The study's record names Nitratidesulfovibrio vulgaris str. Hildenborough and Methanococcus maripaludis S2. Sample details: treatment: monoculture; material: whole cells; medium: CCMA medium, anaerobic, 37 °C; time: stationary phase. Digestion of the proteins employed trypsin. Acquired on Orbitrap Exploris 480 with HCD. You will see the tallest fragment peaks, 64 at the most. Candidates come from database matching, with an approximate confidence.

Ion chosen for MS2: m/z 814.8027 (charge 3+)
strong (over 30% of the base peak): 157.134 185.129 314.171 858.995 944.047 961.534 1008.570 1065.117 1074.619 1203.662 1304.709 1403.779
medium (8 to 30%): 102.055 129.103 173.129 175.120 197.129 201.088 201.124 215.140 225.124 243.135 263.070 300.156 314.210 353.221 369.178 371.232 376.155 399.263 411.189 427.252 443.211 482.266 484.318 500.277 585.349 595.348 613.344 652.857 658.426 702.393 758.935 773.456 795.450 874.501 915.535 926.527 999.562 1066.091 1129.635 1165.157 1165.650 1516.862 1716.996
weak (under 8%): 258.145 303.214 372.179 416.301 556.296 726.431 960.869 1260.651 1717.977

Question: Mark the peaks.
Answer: 102.055 immonium E; 157.134 a2; 173.129 int IS-CO; 175.120 y1; 185.129 b2; 201.088 int AE; 201.124 int IS; 215.140 int EL-CO; 225.124 int EL-H2O; 243.135 int EL; 258.145 int GIS; 300.156 int LEG; 303.214 y2; 314.171 b3; 314.210 int ISL; 371.232 int GISL; 372.179 int ELE; 399.263 a4; 416.301 y3; 427.252 b4; 484.318 int ELLK; 556.296 b5; 652.857 y11^2; 658.426 y5; 702.393 y12^2; 758.935 y13^2; 773.456 y6; 858.995 y15^2; 874.501 y7; 915.535 y16^2; 926.527 b9; 944.047 y17^2; 961.534 y8; 999.562 y18-H2O^2; 1008.570 y18^2; 1065.117 y19^2; 1074.619 y9; 1129.635 y20^2; 1165.157 y21^2; 1165.650 y21^2+i; 1203.662 y10; 1304.709 y11; 1403.779 y12; 1516.862 y13; 1716.996 y15

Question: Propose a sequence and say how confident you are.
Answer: {"LAELEGISLIVTELSTDELLKR": 0.99}

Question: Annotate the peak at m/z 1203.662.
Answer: m/z 1203.662 is due to y10, that is, the last 10 residues (ELSTDELLKR), charge 1+.

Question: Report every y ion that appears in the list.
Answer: y1, y2, y3, y5, y6, y7, y8, y9, y10, y11, y12, y13, y15, y16, y17, y18, y19, y20 and y21.

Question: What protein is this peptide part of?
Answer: HTH cro/C1-type domain-containing protein (MMP1210, Q6LXY4, Methanococcus maripaludis), residues 203 to 224.